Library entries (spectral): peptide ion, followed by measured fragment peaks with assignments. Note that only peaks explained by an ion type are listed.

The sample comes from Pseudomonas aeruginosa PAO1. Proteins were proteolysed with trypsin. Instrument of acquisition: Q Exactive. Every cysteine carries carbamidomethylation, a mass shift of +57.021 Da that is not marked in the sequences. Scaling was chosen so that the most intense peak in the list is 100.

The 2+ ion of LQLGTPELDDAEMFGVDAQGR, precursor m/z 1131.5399
<pre>
175.118	7 [y1]
225.122	9 [b2-NH3]
227.101	9 [internal PE]
232.139	6 [y2]
242.149	59 [b2]
254.149	3 [internal LGT-H2O]
272.159	6 [internal LGT]
299.173	2 [internal QLG]
340.185	5 [internal PEL]
355.232	10 [b3]
360.197	3 [y3]
400.219	7 [internal QLGT]
431.235	29 [y4]
455.215	5 [internal PELD]
485.306	2 [a5]
495.290	9 [b5-H2O]
513.301	7 [b5]
546.263	17 [y5]
570.239	3 [internal PELDD]
645.327	7 [y6]
702.352	24 [y7]
721.382	2 [b7-H2O]
849.413	20 [y8]
875.388	10 [y16^2]
875.890	14 [y16^2 iso1]
949.488	2 [b9-H2O]
980.458	22 [y9]
1109.499	15 [y10]
1180.537	21 [y11]
1295.569	17 [y12]
1410.592	23 [y13]
1523.683	18 [y14]
1652.719	7 [y15]
1749.772	100 [y16]
1850.813	5 [y17]
1907.848	16 [y18]
2002.920	2 [y19-H2O]
2020.919	9 [y19]
</pre>
Match probability: 0.99

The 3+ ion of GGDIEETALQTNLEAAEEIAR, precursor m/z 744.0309
<pre>
158.092	4 [y1-NH3]
175.118	18 [y1]
201.087	5 [internal EA]
215.138	13 [internal IE-CO]
216.098	8 [internal TN]
230.077	24 [b3]
242.149	12 [internal LQ]
243.133	15 [internal IE]
246.155	12 [y2]
315.165	30 [a4]
343.160	11 [b4]
359.239	13 [y3]
444.210	5 [a5]
472.202	12 [b5]
488.284	19 [y4]
601.244	9 [b6]
617.321	33 [y5]
688.361	54 [y6]
755.316	5 [b8-H2O]
759.397	100 [y7]
773.333	14 [b8]
870.429	12 [y8-H2O]
886.415	13 [b9]
888.439	87 [y8]
1001.521	28 [y9]
1098.540	5 [y10-NH3]
1115.568	21 [y10]
1327.646	9 [y12-NH3]
</pre>
Match probability: 0.99

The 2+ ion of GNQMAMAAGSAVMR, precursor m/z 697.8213
<pre>
101.071	37 [imm Q]
104.053	6 [imm M]
155.045	5 [b2-NH3]
172.072	16 [b2]
175.119	13 [y1]
243.108	10 [internal NQ]
260.106	7 [internal QM]
283.103	21 [b3-NH3]
300.130	42 [b3]
306.158	9 [y2]
331.143	6 [internal QMA]
414.143	9 [b4-NH3]
431.170	11 [b4]
476.266	5 [y4]
485.181	12 [b5-NH3]
502.206	8 [b5]
563.297	9 [y5]
603.279	10 [y12-H2O^2]
616.221	5 [b6-NH3]
620.318	59 [y6]
691.356	71 [y7]
762.392	94 [y8]
893.433	89 [y9]
964.468	100 [y10]
1095.510	49 [y11]
</pre>
Match probability: 0.99

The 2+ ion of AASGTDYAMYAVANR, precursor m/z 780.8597
<pre>
115.087	8 [a2]
136.075	8 [imm Y]
143.081	13 [b2]
175.119	14 [y1]
269.123	9 [b4-H2O]
289.161	11 [y2]
360.198	29 [y3]
361.135	12 [internal SGTD]
459.264	15 [y4]
530.305	35 [y5]
693.369	61 [y6]
824.411	72 [y7]
895.446	100 [y8]
1058.506	48 [y9]
1173.534	56 [y10]
1274.588	11 [y11]
1418.639	11 [y13]
</pre>
Match probability: 0.99

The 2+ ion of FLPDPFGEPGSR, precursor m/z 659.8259
<pre>
120.081	32 [imm F]
175.118	6 [y1]
185.092	15 [internal PD-CO]
213.087	36 [internal PD]
217.133	9 [internal PF-CO]
233.164	43 [a2]
245.128	7 [internal PF]
261.159	13 [b2]
310.139	3 [internal PDP]
375.182	1 [y7^2]
399.197	2 [y4-NH3]
416.224	31 [y4]
423.708	83 [y8^2]
431.192	5 [internal PFGE]
481.220	6 [y9^2]
529.748	23 [y10^2]
545.267	3 [y5]
586.289	2 [y11^2]
602.288	26 [y6]
643.270	3 [internal PDPFGE]
749.357	17 [y7]
828.395	1 [y8-H2O]
846.409	100 [y8]
961.435	12 [y9]
1058.488	35 [y10]
</pre>
Match probability: 0.99